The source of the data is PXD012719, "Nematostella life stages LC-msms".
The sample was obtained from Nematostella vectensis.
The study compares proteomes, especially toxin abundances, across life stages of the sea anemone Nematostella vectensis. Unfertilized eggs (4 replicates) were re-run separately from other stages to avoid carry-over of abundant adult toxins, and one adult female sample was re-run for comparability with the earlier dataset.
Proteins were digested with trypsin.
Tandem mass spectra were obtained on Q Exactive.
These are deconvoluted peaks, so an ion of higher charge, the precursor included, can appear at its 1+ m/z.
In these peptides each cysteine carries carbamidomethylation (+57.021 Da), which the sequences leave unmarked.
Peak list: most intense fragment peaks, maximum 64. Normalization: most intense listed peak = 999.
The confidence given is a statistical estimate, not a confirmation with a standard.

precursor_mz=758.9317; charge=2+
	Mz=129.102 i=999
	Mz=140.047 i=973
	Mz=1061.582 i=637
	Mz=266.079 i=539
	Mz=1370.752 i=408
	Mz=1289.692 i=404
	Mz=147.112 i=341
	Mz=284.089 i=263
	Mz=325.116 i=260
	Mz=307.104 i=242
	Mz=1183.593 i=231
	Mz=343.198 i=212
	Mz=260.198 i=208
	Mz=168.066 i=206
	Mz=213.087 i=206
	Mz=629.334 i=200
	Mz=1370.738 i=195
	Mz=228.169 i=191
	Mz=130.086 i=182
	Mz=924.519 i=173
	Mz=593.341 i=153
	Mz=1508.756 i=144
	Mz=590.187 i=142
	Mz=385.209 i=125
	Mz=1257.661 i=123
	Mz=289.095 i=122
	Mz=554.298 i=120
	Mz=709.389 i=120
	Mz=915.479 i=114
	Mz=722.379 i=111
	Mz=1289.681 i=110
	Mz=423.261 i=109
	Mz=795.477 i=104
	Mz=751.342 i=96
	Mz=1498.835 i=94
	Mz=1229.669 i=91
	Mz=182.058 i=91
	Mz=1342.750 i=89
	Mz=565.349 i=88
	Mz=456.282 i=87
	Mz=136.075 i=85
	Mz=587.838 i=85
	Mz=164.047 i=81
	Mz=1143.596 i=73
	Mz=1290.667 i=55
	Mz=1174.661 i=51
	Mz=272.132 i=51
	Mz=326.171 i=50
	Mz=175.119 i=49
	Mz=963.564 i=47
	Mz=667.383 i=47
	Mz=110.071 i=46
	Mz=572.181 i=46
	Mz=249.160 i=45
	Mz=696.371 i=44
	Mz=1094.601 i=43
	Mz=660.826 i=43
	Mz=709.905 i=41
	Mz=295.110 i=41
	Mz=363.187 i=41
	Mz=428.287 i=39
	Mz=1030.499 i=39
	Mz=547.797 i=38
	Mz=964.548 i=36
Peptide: VKDIHEKIMYIK (very high, 99%)
PTMs: none | Molecular formula: C70H117N17O18S | Monoisotopic mass: 1515.8483 Da | Explained intensity: 54% | Backbone bonds with an ion: 11 of 11 | Protein: Vitellogenin (NEMVEDRAFT_v1g205229, A7S177) | Taxon: Nematostella vectensis | Precursor neutral mass: 1515.849 Da | Stretches of unproven order: none
Identified fragments: 110.071 (H immonium), 129.102 (y1-H2O), 130.086 (y1-NH3), 136.075 (Y immonium), 147.112 (y1), 228.169 (b2), 260.198 (y2), 295.110 (internal MY), 326.171 (b3-NH3), 343.198 (b3), 423.261 (y3), 428.287 (a4), 456.282 (b4), 547.797 (b9++), 554.298 (y4), 587.838 (y9++), 593.341 (b5), 629.334 (b10++), 667.383 (y5), 709.389 (y11++), 722.379 (b6), 795.477 (y6), 924.519 (y7), 963.564 (b8), 1061.582 (y8), 1094.601 (b9), 1174.661 (y9), 1229.669 (a10), 1257.661 (b10), 1289.692 (y10), 1342.750 (a11), 1370.752 (b11)